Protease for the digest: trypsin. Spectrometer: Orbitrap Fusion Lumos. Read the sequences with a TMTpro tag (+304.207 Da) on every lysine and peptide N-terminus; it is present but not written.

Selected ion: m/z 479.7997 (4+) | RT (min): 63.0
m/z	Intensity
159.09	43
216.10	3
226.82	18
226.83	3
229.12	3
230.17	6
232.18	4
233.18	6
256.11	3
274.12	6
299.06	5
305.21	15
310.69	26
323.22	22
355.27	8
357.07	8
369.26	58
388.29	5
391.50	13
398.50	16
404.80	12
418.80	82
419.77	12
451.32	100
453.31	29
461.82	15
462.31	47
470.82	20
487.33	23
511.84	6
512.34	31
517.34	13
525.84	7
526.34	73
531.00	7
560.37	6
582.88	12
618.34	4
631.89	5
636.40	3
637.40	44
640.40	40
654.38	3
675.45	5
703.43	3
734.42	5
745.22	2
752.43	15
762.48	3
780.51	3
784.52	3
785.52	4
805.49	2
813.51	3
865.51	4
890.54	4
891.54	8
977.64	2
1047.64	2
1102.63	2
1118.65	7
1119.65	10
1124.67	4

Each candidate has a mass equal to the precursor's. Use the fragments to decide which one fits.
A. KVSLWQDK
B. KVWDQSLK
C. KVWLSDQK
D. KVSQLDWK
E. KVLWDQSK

KVSQLDWK, labeled D.

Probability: 99%
Interpreted peaks: W immonium at 159.09; SQ internal at 216.10; LD internal at 229.12; intact tag at 305.21; y_2-NH3++ at 310.69; b_1++ at 369.26; b_2++ at 418.80; y_1 at 451.32; b_3-H2O++ at 453.31; b_3++ at 462.31; b_4-H2O++ at 517.34; b_4++ at 526.34; b_5++ at 582.88; b_6-NH3++ at 631.89; y_2 at 637.40; b_6++ at 640.40; y_3-H2O at 734.42; y_3 at 752.43; y_4 at 865.51